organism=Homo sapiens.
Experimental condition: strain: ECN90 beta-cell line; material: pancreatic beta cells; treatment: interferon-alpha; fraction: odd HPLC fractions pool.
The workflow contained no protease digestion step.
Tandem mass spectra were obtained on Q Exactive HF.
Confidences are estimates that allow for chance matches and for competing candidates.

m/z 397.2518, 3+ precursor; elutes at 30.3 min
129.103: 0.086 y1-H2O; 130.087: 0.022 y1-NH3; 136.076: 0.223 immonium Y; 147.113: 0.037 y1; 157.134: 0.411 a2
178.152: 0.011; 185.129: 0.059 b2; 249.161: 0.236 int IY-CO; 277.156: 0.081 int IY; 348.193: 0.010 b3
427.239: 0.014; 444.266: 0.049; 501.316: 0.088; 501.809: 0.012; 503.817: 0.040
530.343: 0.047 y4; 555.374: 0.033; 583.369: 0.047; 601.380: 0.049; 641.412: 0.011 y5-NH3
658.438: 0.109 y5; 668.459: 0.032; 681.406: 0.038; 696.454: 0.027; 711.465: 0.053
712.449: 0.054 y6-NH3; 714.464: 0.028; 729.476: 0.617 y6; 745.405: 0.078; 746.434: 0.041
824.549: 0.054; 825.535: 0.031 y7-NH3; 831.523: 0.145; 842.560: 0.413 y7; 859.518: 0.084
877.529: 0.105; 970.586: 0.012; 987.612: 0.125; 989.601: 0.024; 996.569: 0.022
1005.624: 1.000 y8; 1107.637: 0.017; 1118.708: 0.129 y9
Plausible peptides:
* AIYLAKRNIK, near certain
Modified residues: none | Chemical formula: C55H96N16O13 | Calculated monoisotopic mass: 1188.7343 Da | Mass error: -0.6 ppm | Backbone bonds with an ion: 7 of 9 | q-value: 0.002 | Organism: Homo sapiens | Observed mass: 1188.734 Da